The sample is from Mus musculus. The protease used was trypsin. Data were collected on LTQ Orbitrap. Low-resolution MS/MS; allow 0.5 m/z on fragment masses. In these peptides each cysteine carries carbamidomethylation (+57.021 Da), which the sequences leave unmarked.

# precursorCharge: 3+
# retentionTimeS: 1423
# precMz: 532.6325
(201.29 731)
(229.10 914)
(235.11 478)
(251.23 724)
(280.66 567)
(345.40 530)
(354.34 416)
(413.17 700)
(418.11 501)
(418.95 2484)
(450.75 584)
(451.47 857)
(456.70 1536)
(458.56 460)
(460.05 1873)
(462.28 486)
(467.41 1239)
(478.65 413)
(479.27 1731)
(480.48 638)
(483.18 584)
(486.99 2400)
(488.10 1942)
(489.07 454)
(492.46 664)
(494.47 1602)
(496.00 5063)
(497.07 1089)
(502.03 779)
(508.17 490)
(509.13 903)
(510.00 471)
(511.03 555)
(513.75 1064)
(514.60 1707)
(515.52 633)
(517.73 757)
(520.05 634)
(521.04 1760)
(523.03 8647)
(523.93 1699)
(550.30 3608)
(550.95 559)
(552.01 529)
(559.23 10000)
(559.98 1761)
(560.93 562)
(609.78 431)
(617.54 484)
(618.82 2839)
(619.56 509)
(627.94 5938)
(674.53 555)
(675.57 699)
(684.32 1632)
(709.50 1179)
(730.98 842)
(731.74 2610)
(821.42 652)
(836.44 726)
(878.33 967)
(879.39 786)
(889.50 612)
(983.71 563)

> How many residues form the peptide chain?
It has 13 residues.

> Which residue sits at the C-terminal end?
Lysine, symbol K.

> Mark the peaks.
ion	m/z
b2	229.10
y6^2+	418.95
y11^3+	456.70
y7^2+	467.41
b4	479.27
y12^3+	494.47
y8^2+	511.03
y9-H2O^2+	550.30
y9^2+	559.23
y10-H2O^2+	618.82
y10^2+	627.94
y11^2+	684.32
y6	836.44
b8	889.50

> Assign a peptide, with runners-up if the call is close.
DLLHPSPEEEK(+6)R(+6)K(+6)
Match confidence: 99%

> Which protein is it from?
Small ribosomal subunit protein eS27 (Rps27, Q6ZWU9), residues 6 to 18.

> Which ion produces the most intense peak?
At m/z 559.23: y9^2+, corresponding to the last 9 residues (PSPEEEKRK), charge 2+.

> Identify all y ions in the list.
y6, y7, y8, y9, y10, y11 and y12.